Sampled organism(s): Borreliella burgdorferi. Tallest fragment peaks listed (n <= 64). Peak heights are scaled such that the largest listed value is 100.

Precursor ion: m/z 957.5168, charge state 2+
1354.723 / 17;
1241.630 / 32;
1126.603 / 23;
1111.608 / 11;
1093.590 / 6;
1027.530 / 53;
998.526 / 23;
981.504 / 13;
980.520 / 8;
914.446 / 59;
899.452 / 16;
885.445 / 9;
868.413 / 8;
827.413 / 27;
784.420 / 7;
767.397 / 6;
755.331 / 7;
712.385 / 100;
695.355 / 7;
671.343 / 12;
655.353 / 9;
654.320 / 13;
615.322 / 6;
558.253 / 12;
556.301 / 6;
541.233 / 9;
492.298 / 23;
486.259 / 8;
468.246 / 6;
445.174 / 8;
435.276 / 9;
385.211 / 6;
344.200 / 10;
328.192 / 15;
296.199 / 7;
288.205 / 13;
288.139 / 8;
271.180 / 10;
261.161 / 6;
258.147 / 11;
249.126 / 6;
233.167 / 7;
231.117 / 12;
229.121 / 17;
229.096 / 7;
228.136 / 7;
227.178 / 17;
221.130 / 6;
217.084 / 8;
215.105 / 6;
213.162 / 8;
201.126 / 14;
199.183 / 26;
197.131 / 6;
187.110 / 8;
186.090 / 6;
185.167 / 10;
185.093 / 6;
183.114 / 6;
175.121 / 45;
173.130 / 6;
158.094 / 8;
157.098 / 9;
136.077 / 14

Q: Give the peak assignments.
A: 136.077 Imm-Y | 157.098 GV internal | 158.094 y1-NH3 | 173.130 LS-CO internal | 175.121 y1 | 183.114 LS-H2O internal | 185.167 VL-CO internal | 187.110 DV-CO internal | 201.126 LS internal | 213.162 VL internal | 215.105 DV internal | 221.130 FT-CO internal | 229.121 LD internal | 231.117 FT-H2O internal | 233.167 FL-CO internal | 249.126 FT internal | 258.147 TGV internal | 261.161 FL internal | 271.180 y2-NH3 | 288.205 y2 | 328.192 VLD internal | 385.211 GVLD internal | 435.276 y3 | 492.298 y4 | 695.355 y6-NH3 | 712.385 y6 | 827.413 y7 | 914.446 y8 | 1027.530 y9 | 1126.603 y10 | 1241.630 y11 | 1354.723 y12

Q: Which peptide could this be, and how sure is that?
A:
1. [Acetyl]-LFTGVLDVLSDGYGFLR (confidence 99%)

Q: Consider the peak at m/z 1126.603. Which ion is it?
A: The ion y10 gives the peak at m/z 1126.603; it corresponds to the last 10 residues (VLSDGYGFLR), charge 1+.